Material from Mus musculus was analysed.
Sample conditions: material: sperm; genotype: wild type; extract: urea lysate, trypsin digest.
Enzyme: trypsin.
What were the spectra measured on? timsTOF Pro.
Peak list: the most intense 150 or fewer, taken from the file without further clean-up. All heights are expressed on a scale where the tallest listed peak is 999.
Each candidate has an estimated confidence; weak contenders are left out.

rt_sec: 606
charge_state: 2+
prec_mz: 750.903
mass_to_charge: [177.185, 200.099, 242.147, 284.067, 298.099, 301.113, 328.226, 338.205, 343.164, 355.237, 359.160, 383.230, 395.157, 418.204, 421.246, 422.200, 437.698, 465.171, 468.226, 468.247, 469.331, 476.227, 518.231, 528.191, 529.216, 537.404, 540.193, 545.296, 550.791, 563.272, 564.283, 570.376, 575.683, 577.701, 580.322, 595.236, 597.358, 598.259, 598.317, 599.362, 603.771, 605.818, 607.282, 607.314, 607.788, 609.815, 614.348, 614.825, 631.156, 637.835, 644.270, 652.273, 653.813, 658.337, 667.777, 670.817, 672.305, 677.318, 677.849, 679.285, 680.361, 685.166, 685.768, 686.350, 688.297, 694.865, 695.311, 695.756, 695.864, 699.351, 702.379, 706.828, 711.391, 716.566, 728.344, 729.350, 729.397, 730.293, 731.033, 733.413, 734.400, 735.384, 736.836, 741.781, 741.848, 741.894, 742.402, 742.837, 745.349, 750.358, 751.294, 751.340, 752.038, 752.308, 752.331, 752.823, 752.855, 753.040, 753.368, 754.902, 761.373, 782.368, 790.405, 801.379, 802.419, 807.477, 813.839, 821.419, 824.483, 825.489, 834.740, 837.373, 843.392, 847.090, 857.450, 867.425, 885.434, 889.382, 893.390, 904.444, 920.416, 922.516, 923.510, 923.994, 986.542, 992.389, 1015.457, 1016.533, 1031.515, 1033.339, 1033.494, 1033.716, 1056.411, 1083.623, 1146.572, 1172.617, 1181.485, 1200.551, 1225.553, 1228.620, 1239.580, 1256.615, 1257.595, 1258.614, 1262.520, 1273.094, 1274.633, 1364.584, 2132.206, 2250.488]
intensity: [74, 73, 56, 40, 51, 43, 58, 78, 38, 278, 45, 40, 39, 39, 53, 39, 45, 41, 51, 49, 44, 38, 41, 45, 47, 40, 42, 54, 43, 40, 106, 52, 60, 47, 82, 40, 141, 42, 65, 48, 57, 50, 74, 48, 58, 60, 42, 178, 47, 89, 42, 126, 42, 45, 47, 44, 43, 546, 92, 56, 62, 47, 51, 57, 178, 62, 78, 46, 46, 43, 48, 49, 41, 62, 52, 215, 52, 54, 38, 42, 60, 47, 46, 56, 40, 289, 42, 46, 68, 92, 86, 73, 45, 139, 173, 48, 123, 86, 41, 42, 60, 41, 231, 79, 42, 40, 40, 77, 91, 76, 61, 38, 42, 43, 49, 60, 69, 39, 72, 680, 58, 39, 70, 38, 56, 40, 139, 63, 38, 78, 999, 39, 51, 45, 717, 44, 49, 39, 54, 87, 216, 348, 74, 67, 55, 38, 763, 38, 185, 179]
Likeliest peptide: LLQLENINTGETR
ID confidence: 99%
Mods: none; Molecular formula: C63H109N19O23; Matched intensity: 40%; Cleavages seen: 7 of 12; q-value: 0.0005; Source protein: Tyrosine-protein phosphatase non-receptor type 2 (Ptpn2, Q06180); Protein's organism: Mus musculus; Observed mass: 1499.791 Da; Specificity: one end was not made by the enzyme; Order taken from the database: T9-R13
Matched peaks: 563.27 y5, 677.32 y6, 790.41 y7, 904.44 y8, 1033.49 y9, 1146.57 y10, 1274.63 y11, 355.24 b3, 597.36 b5, 711.39 b6, 824.48 b7, 1256.62 y11-H2O, 1257.60 y11-NH3, 338.21 b3-NH3, 741.89 precursor-H2O++, 242.15 int(LQ), 742.40 precursor-H2O++ iso1, 825.49 b7 iso1